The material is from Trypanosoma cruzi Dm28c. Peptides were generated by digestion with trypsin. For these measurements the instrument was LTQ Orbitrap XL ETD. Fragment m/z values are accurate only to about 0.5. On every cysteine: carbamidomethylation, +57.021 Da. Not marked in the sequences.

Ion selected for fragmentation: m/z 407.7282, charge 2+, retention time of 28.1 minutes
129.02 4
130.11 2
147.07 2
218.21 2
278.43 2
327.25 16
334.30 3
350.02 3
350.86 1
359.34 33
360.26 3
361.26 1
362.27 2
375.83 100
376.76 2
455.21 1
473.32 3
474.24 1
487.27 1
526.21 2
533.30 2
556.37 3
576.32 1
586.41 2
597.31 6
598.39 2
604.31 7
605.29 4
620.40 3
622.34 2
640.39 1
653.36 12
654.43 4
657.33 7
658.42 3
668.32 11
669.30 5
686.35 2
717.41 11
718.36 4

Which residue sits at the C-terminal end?
Lysine, symbol K.

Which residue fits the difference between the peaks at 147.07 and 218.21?
The observed gap, 71.14, agrees with the residue mass of alanine (A), 71.04.

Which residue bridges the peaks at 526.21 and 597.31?
A gap of 71.10 fits alanine (A), residue mass 71.04.

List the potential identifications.
1) PPM(+15.99)LAAAK 99%

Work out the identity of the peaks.
- 129.02: y1-H2O
- 147.07: y1
- 218.21: y2
- 359.34: y7^2
- 473.32: y5
- 474.24: y5 13C
- 526.21: b5
- 597.31: b6
- 598.39: b6 13C
- 620.40: y6
- 668.32: b7
- 669.30: b7 13C
- 717.41: y7
- 718.36: y7 13C

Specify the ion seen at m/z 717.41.
m/z 717.41 is labelled y7, which refers to the last 7 residues (PMLAAAK), charge 1+.